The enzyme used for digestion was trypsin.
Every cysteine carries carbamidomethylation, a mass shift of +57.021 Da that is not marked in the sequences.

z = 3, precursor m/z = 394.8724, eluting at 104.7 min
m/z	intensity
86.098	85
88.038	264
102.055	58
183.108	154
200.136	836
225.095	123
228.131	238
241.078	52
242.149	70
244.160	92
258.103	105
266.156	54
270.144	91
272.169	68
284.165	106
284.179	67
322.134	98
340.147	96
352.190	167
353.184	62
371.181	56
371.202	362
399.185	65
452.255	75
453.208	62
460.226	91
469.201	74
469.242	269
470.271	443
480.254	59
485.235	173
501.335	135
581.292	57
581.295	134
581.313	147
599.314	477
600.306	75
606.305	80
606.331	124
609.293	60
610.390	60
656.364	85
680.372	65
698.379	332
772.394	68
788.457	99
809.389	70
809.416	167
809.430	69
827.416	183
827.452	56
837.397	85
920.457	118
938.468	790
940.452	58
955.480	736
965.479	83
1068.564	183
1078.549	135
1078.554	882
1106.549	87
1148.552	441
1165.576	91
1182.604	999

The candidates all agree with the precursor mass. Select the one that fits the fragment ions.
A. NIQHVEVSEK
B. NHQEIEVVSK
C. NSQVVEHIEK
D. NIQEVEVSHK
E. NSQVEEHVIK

NIQEVEVSHK, option D. b and y ion matches: 4 for A, 1 for B, 1 for C, 9 for D and 1 for E.

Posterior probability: 0.99
Peak annotations:
86.098	Imm-L/I
102.055	Imm-E
200.136	a2
228.131	b2
242.149	int(IQ)
371.202	y3
452.255	y4-H2O
453.208	int(EVSH)
469.242	y8-H2O++
470.271	y4
485.235	b4
581.313	y5-H2O
599.314	y5
680.372	y6-H2O
698.379	y6
809.416	y7-H2O
827.416	y7
938.468	y8-NH3
955.480	y8
1068.564	y9
1182.604	prec